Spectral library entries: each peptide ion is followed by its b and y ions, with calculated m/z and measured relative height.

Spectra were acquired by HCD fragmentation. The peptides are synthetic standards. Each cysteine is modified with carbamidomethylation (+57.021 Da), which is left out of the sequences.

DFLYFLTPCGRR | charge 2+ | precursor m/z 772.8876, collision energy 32
  m/z=175.119, I=18 (y1)
  m/z=263.103, I=52 (b2)
  m/z=331.220, I=1 (y2)
  m/z=373.690, I=4 (y6++)
  m/z=376.187, I=46 (b3)
  m/z=388.242, I=2 (y3)
  m/z=430.232, I=5 (y7++)
  m/z=503.766, I=10 (y8++)
  m/z=539.250, I=17 (b4)
  m/z=548.272, I=1 (y4)
  m/z=585.298, I=19 (y9++)
  m/z=641.840, I=14 (y10++)
  m/z=645.325, I=15 (y5)
  m/z=686.318, I=9 (b5)
  m/z=715.374, I=100 (y11++)
  m/z=746.373, I=11 (y6)
  m/z=799.403, I=4 (b6)
  m/z=859.457, I=9 (y7)
  m/z=900.450, I=1 (b7)
  m/z=1006.525, I=10 (y8)
  m/z=1169.588, I=6 (y9)
  m/z=1282.672, I=1 (y10)
  m/z=1370.656, I=5 (b11)

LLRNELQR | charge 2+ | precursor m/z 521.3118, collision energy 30
  m/z=175.119, I=100 (y1)
  m/z=227.175, I=12 (b2)
  m/z=383.277, I=12 (b3)
  m/z=416.262, I=28 (y3)
  m/z=545.304, I=38 (y4)
  m/z=626.362, I=49 (b5)
  m/z=659.347, I=36 (y5)
  m/z=739.446, I=37 (b6)
  m/z=867.505, I=65 (b7)

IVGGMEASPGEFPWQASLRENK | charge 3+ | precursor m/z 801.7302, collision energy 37
  m/z=147.113, I=9 (y1)
  m/z=213.160, I=32 (b2)
  m/z=261.156, I=8 (y2)
  m/z=270.181, I=4 (b3)
  m/z=327.203, I=8 (b4)
  m/z=390.198, I=2 (y3)
  m/z=546.299, I=9 (y4)
  m/z=566.299, I=4 (y9++)
  m/z=587.286, I=3 (b6)
  m/z=614.825, I=15 (y10++)
  m/z=659.383, I=6 (y5)
  m/z=688.359, I=13 (y11++)
  m/z=746.416, I=23 (y6)
  m/z=817.453, I=43 (y7)
  m/z=829.918, I=31 (y14++)
  m/z=873.434, I=7 (y15++)
  m/z=945.511, I=35 (y8)
  m/z=1131.591, I=21 (y9)
  m/z=1228.643, I=100 (y10)
  m/z=1375.712, I=20 (y11)
  m/z=1504.754, I=4 (y12)
  m/z=1561.776, I=7 (y13)
  m/z=1658.828, I=25 (y14)
  m/z=1745.861, I=4 (y15)

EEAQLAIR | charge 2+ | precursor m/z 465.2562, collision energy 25
  m/z=175.119, I=28 (y1)
  m/z=259.092, I=22 (b2)
  m/z=288.203, I=34 (y2)
  m/z=300.695, I=11 (y5++)
  m/z=330.130, I=4 (b3)
  m/z=336.214, I=15 (y6++)
  m/z=359.240, I=97 (y3)
  m/z=400.735, I=1 (y7++)
  m/z=458.188, I=2 (b4)
  m/z=472.324, I=100 (y4)
  m/z=571.272, I=1 (b5)
  m/z=600.383, I=34 (y5)
  m/z=642.309, I=1 (b6)
  m/z=671.420, I=67 (y6)
  m/z=800.462, I=4 (y7)

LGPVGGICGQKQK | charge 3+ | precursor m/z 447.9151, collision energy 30
  m/z=147.113, I=11 (y1)
  m/z=171.113, I=11 (b2)
  m/z=268.166, I=2 (b3)
  m/z=275.171, I=5 (y2)
  m/z=294.677, I=1 (y5++)
  m/z=374.692, I=11 (y6++)
  m/z=403.266, I=6 (y3)
  m/z=424.255, I=5 (b5)
  m/z=431.234, I=4 (y7++)
  m/z=459.745, I=11 (y8++)
  m/z=481.277, I=3 (b6)
  m/z=488.256, I=100 (y9++)
  m/z=531.325, I=2 (y4)
  m/z=537.790, I=51 (y10++)
  m/z=586.316, I=26 (y11++)
  m/z=588.346, I=17 (y5)
  m/z=614.827, I=47 (y12++)
  m/z=748.377, I=23 (y6)
  m/z=861.461, I=3 (y7)
  m/z=918.483, I=6 (y8)
  m/z=975.504, I=27 (y9)
  m/z=1074.572, I=6 (y10)

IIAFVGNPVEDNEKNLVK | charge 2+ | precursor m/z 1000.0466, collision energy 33
  m/z=147.113, I=12 (y1)
  m/z=227.175, I=70 (b2)
  m/z=246.181, I=11 (y2)
  m/z=298.213, I=100 (b3)
  m/z=359.265, I=3 (y3)
  m/z=445.281, I=25 (b4)
  m/z=473.308, I=13 (y4)
  m/z=544.349, I=4 (b5)
  m/z=601.403, I=16 (y5)
  m/z=642.843, I=23 (y11++)
  m/z=699.865, I=3 (y12++)
  m/z=715.414, I=3 (b7)
  m/z=728.376, I=5 (y13++)
  m/z=730.446, I=5 (y6)
  m/z=777.910, I=5 (y14++)
  m/z=844.489, I=17 (y7)
  m/z=851.444, I=2 (y15++)
  m/z=886.963, I=3 (y16++)
  m/z=959.516, I=17 (y8)
  m/z=1088.558, I=18 (y9)
  m/z=1187.627, I=7 (y10)
  m/z=1284.679, I=67 (y11)
  m/z=1398.690, I=10 (b13)
  m/z=1398.722, I=10 (y12)
  m/z=1455.744, I=38 (y13)
  m/z=1554.812, I=13 (y14)
  m/z=1701.881, I=4 (y15)
  m/z=1772.918, I=5 (y16)

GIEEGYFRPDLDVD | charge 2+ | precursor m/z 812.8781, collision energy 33
  m/z=134.045, I=7 (y1)
  m/z=171.113, I=100 (b2)
  m/z=233.113, I=41 (y2)
  m/z=300.155, I=37 (b3)
  m/z=429.198, I=8 (b4)
  m/z=486.219, I=5 (b5)
  m/z=525.256, I=2 (b9++)
  m/z=639.312, I=2 (b11++)
  m/z=649.283, I=4 (b6)
  m/z=673.304, I=17 (y6)
  m/z=746.359, I=1 (b13++)
  m/z=829.405, I=34 (y7)
  m/z=952.452, I=36 (b8)
  m/z=976.473, I=64 (y8)
  m/z=1139.537, I=28 (y9)
  m/z=1164.532, I=23 (b10)
  m/z=1196.558, I=86 (y10)
  m/z=1277.616, I=7 (b11)
  m/z=1325.601, I=45 (y11)
  m/z=1392.643, I=58 (b12)
  m/z=1454.643, I=25 (y12)

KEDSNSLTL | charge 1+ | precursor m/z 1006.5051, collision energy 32
  m/z=373.172, I=44 (b3)
  m/z=460.204, I=26 (b4)
  m/z=574.247, I=34 (b5)
  m/z=661.279, I=51 (b6)
  m/z=774.363, I=100 (b7)
  m/z=875.411, I=64 (b8)